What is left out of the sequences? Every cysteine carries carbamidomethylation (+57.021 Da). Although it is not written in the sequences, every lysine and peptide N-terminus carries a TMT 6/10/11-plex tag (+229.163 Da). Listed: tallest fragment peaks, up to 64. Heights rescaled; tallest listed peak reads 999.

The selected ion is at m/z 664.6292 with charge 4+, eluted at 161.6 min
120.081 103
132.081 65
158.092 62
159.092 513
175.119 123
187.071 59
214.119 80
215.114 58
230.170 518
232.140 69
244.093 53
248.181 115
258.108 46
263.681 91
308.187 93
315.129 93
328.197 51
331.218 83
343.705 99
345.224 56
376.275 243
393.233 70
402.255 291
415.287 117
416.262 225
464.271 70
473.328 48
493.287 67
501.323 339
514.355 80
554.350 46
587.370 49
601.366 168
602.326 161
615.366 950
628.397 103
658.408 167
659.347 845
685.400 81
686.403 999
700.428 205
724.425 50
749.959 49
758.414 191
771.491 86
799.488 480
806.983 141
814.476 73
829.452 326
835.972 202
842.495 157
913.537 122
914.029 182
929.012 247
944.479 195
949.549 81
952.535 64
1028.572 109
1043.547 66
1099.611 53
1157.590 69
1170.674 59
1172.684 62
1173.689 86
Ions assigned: 158.092 (y1-NH3); 159.092 (imm W); 175.119 (y1); 187.071 (int DA); 214.119 (int VN); 215.114 (y2-NH3); 230.170 (tag ion); 232.140 (y2); 244.093 (int GGE); 258.108 (int GEA); 315.129 (int GGEA); 328.197 (y3-NH3); 331.218 (b1); 345.224 (y3); 402.255 (b2); 415.287 (int GK); 416.262 (y4); 473.328 (a3); 501.323 (b3); 514.355 (int GKV); 587.370 (a4); 601.366 (int WGK); 602.326 (y6); 615.366 (b4); 628.397 (int GKVN); 658.408 (a5); 659.347 (y7); 686.403 (b5); 700.428 (b9(2+)); 749.959 (b10(2+)); 758.414 (y8); 771.491 (a6); 799.488 (b6); 806.983 (b11(2+)); 829.452 (y9); 835.972 (y15(2+)); 914.029 (b13(2+)); 929.012 (y16(2+)); 944.479 (y10); 949.549 (b14(2+)); 1043.547 (y11); 1157.590 (y12)
Matches:
1) TAVNALWGKVNVDAVGGEALGR	confident, 99%
Elemental formula: C112[13C]8H197N31[15N]2O34
Calculated mass: 2654.4910 Da
Precursor mass error: -1.2 ppm
Backbone bonds with an ion: 19 of 21
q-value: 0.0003
Species: Homo sapiens
Precursor neutral mass: 2654.488 Da
Residues the ladder does not order: G8-K9, G17-E18

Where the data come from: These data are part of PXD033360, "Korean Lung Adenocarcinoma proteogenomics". The origin of the sample is Homo sapiens. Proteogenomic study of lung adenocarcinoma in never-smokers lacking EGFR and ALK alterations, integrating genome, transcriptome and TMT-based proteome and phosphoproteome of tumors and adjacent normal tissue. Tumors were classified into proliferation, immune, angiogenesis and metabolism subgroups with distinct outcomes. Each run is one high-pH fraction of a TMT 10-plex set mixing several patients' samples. Sample conditions: material: lung tissue; clinical group: never-smoker lung adenocarcinoma without EGFR or ALK alteration; extract: tryptic peptides, high-pH reversed-phase fraction, global proteome; fraction: 22. Protease for the digest: trypsin. Peptides were fragmented with HCD and the spectra were recorded on Q Exactive.